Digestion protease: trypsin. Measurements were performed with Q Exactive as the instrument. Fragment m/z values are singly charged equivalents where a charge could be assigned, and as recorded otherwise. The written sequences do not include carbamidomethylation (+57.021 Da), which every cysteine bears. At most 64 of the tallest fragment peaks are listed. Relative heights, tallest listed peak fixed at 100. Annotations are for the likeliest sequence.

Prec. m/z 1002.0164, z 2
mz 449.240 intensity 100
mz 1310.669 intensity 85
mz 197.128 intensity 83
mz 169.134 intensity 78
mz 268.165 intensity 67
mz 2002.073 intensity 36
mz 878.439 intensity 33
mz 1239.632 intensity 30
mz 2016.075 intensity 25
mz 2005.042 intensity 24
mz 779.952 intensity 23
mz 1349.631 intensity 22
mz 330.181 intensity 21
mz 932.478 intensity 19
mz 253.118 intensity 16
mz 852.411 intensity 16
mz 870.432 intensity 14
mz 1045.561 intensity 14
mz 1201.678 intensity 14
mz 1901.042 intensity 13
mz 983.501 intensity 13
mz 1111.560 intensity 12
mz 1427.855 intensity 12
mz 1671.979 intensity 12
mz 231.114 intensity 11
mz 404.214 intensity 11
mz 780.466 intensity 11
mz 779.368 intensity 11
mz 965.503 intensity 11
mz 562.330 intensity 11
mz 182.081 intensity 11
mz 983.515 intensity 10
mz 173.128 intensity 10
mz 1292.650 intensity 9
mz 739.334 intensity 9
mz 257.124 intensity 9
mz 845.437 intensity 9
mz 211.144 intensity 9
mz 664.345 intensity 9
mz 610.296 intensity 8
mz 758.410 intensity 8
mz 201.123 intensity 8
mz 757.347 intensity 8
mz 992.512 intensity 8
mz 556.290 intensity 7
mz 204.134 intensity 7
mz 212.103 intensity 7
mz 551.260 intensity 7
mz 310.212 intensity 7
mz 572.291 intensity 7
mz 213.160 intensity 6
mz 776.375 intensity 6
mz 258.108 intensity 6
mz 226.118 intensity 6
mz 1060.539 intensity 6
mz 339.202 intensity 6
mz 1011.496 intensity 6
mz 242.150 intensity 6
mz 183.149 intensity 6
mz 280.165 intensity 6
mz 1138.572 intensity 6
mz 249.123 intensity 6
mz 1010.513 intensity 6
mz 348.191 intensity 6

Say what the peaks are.
173.128 -> a2; 182.081 -> y1; 201.123 -> b2; 253.118 -> y2; 257.124 -> int QGA; 258.108 -> int GAE; 268.165 -> int PVA; 310.212 -> int LPV; 449.240 -> y4; 610.296 -> b8-18; 739.334 -> b9-18; 757.347 -> b9; 870.432 -> b10; 965.503 -> b11-18; 983.515 -> b11; 1239.632 -> b13; 1292.650 -> b14-18; 1310.669 -> b14

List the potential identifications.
{"TVGGGQGAEILQQAMLPVAY": "99%"}

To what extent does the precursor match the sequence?
Using the theoretical m/z of 1002.0170, one obtains an error of -0.6 ppm.

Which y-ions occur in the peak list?
y1, y2 and y4.

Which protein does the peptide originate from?
Peptidase S1 domain-containing protein (NEMVEDRAFT_v1g26281, A7S377), residues 113 to 132.